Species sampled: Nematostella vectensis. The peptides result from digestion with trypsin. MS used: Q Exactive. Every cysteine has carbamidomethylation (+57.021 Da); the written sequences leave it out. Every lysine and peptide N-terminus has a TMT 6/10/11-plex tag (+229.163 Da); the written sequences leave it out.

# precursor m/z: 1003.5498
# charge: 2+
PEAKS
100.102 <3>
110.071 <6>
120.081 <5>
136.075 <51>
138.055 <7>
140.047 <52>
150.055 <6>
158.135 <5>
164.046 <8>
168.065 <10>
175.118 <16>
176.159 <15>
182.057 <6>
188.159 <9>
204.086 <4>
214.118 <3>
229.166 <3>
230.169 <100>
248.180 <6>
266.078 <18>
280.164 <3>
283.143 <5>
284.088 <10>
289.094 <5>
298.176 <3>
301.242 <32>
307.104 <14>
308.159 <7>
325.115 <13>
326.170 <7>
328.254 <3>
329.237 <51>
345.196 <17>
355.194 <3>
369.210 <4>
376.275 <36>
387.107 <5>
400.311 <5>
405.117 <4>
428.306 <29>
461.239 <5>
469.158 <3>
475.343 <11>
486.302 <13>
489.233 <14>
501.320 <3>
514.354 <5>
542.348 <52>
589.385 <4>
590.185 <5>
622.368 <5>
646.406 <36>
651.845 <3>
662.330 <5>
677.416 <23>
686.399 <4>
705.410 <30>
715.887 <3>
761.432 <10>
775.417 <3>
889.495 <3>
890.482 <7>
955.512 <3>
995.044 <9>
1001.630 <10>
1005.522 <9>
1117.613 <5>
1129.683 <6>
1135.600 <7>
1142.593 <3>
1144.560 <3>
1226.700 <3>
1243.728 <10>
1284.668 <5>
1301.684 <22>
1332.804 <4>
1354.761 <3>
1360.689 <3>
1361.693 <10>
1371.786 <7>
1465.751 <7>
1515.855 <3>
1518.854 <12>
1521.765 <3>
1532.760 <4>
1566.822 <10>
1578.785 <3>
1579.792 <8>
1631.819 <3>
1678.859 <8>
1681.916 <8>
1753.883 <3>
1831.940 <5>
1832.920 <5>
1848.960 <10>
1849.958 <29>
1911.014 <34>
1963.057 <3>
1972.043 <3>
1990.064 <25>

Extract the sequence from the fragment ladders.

Precursor: m/z 1003.5498; charge: 2+; neutral mass: 2005.085 Da.

Starting from water plus a proton (19.018), the y series reads from the C-terminus:
y1 376.275: +357.257 = K(+229.16)
y2 475.343: +99.068 = V
y3 589.385: +114.042 = N
y4 646.406: +57.021 = G
y5 761.432: +115.026 = D
y6 890.482: +129.050 = E
y 1301.684: +411.202 = an open gap
y 1578.785: +277.101 = a gap (could be N + Y, in either order)
Interval from the last y ion to the full peptide (MH+): 427.31 = maybe V + V, after taking off the terminal +229.16

b ladder, read from the N-terminal end, beginning with a proton (1.007):
b1 329.237: +328.230 = V with the terminal +229.16
b2 428.306: +99.069 = V
b3 542.348: +114.042 = N
b4 705.410: +163.062 = Y
b6 889.495: +184.085 = a gap (could be P + S, in either order)
b 1360.689: +471.194 = an open gap

The complement of y 890.482 lies 227.12 from b 889.495: a gap (could be A + R, or L/I + N, or Q + V, in either order)

Result: VVNY<184.085><227.12>EDGNVK, incomplete where a mass is shown.

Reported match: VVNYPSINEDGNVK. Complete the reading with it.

Gap 184.085 -> PS (184.085)
Gap 227.12 -> IN (227.127)
Its calculated mass is 2005.089 Da, and the precursor gives 2005.085.

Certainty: 99%
Peaks accounted for:
imm. Y	136.075
whole tag	230.169
int(PSI-H2O)	280.164
int(PSI)	298.176
a1	301.242
b1	329.237
y1	376.275
a2	400.311
b2	428.306
int(YPSI)	461.239
y2	475.343
a3	514.354
b3	542.348
y3	589.385
y4	646.406
a4	677.416
b4	705.410
y5	761.432
b6	889.495
y6	890.482
y10-NH3	1284.668
y10	1301.684
b10	1360.689
y12	1578.785